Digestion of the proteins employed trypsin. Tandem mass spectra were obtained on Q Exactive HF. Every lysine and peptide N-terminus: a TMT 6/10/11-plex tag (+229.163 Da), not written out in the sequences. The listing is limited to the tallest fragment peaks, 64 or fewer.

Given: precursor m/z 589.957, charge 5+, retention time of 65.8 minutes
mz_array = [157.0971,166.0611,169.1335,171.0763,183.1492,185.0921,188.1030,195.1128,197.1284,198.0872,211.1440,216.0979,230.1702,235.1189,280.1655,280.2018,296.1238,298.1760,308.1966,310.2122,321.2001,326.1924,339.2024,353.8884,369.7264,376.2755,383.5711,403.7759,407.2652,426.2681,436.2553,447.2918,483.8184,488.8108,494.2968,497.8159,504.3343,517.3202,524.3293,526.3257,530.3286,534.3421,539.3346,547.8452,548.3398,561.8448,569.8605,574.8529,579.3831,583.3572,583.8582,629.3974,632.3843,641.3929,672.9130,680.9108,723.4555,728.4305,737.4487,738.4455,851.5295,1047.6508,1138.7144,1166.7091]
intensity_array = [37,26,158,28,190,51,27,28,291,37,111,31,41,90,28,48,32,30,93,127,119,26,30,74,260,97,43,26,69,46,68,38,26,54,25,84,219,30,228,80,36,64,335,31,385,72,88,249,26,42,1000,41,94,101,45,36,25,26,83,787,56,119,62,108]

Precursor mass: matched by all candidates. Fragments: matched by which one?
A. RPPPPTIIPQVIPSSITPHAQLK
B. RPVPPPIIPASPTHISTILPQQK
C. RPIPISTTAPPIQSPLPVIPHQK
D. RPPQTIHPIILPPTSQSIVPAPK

The answer is C, RPIPISTTAPPIQSPLPVIPHQK. The number of matched b and y ions is 3 for A, 3 for B, 21 for C and 1 for D.

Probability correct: 0.99
Labelled peaks:
y(1) 376.28
y(2) 504.33
y(3) 641.39
y(3)^2 321.20
y(4) 738.45
y(4)^2 369.73
y(5) 851.53
y(5)^2 426.27
y(7) 1047.65
y(7)^2 524.33
y(9)^2 629.40
y(10)^2 672.91
b(5)^2 403.78
b(6)^2 447.29
b(7)^2 497.82
b(8)^2 548.34
b(9) 1166.71
b(9)^2 583.86
b(10)^2 632.38
b(11)^2 680.91
b(12)^2 737.45
y(11)-NH3^2 728.43
b(3)-NH3 579.38
b(7)-H2O^2 488.81
b(8)-H2O^2 539.33
b(9)-H2O^2 574.85
a(9) 1138.71
SP-CO internal 157.10
PV-CO internal 169.13
PI-CO internal 183.15
SP internal 185.09
QS-CO internal 188.10
PP internal 195.11
PV internal 197.13
QS-H2O internal 198.09
PI internal 211.14
QS internal 216.10
PH internal 235.12
PIS-H2O internal 280.17
PIS internal 298.18
PIP internal 308.20
LPV internal 310.21
PIQ internal 339.20
PLPV internal 407.27
PPIQ internal 436.26
intact tag 230.17